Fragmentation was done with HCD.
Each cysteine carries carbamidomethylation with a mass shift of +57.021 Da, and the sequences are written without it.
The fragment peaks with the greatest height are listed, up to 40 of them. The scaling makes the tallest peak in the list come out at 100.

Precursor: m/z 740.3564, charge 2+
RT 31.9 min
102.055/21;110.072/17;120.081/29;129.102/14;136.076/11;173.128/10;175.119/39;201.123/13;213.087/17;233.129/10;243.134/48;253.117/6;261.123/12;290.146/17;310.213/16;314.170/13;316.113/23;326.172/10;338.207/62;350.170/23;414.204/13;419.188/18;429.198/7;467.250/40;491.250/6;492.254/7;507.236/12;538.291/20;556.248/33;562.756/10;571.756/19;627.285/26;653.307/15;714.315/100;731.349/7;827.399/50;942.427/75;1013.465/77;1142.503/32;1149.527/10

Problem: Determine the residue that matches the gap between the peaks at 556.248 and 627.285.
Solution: Measured gap 71.037 versus residue mass 71.037: a match to alanine (A).

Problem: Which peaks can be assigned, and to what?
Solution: imm(E) 102.055 | imm(H) 110.072 | int(IS-CO) 173.128 | y1 175.119 | int(IS) 201.123 | int(LE) 243.134 | y2 290.146 | a3 310.213 | int(LEA) 314.170 | int(EAD) 316.113 | b3 338.207 | y7(2+) 414.204 | y3 419.188 | int(LEAD) 429.198 | b4 467.250 | y9(2+) 507.236 | b5 538.291 | y4 556.248 | y10-H2O(2+) 562.756 | y10(2+) 571.756 | y5 627.285 | y6 714.315 | precursor-H2O(2+) 731.349 | y7 827.399 | y8 942.427 | y9 1013.465 | y10 1142.503

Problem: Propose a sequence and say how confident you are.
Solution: [Gln->pyro-Glu]-QLLEADISAHEDR (99%)

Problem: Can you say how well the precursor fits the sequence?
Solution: The calculated m/z is 740.3573, so the error is -1.3 ppm.